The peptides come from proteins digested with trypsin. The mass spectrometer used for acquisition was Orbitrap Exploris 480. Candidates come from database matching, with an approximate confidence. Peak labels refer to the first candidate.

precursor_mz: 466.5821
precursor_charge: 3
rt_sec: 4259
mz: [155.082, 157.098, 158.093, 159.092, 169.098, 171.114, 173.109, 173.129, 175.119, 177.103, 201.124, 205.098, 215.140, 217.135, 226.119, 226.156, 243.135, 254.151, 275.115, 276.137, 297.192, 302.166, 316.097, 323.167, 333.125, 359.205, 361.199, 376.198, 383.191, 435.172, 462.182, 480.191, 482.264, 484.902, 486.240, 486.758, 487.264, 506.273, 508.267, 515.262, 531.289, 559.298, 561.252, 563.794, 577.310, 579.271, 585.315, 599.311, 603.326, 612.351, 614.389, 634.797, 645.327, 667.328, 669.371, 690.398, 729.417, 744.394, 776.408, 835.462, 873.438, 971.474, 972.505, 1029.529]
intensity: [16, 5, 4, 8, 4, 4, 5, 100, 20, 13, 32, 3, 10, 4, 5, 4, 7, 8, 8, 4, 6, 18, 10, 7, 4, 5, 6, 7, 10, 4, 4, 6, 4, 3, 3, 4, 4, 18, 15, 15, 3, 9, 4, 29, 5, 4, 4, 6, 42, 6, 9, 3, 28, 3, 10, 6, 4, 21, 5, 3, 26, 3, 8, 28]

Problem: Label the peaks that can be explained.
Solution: 175.119 [y1], 361.199 [y2], 508.267 [y3], 645.327 [y4], 323.167 [y4(2+)], 744.394 [y5], 873.438 [y6], 972.505 [y7], 486.758 [y7(2+)], 1029.529 [y8], 515.262 [y8(2+)], 563.794 [y9(2+)], 376.198 [y9(3+)], 599.311 [y10(2+)], 201.124 [b2], 158.093 [y1-NH3], 254.151 [b3-H2O], 173.129 [a2], 155.082 [int. PG], 157.098 [int. GV], 169.098 [int. AP], 171.114 [int. VA], 226.119 [int. APG], 383.191 [int. PGVE], 482.264 [int. PGVEV], 159.092 [immonium W], 487.264 [y7(2+) 13C]

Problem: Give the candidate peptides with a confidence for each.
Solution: TVAPGVEVHFWR, very high, 99%